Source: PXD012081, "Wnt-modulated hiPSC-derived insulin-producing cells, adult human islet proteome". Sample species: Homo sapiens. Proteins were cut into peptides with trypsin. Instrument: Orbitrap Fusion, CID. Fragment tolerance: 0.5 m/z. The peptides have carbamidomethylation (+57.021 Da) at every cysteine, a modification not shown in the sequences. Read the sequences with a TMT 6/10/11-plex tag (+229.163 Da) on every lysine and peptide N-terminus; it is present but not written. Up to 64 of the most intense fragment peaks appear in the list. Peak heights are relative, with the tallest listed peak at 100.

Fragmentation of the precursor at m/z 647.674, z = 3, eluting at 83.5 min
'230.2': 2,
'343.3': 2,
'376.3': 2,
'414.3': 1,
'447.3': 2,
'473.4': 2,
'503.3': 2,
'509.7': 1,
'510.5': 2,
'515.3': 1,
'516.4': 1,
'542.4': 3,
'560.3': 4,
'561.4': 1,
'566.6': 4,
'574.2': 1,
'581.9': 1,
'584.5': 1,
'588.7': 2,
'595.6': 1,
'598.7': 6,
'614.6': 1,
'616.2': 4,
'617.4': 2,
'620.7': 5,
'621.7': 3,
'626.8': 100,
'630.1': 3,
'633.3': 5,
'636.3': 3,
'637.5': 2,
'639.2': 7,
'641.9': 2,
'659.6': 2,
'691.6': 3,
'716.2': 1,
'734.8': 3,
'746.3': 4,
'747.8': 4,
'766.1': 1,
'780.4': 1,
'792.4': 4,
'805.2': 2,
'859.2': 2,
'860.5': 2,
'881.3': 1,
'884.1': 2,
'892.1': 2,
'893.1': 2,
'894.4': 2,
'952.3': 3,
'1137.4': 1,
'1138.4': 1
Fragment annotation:
y(4)	447.3
y(5)	560.3
y(5) 13C	561.4
y(10)++	620.7
b(9)++	691.6
y(6)	746.3
b(10)++	747.8
b(11)++	805.2
Proposed peptide: RPMSAYM[Oxidation]LWLNASR
Posterior probability: 0.75
Other contenders: RPM[Oxidation]SAYMLWLNASR (confidence 0.15)
Protein match: FACT complex subunit SSRP1 (SSRP1, Q08945) | Protein positions: 549-562 | Species: Homo sapiens | Precursor neutral mass: 1940.000 Da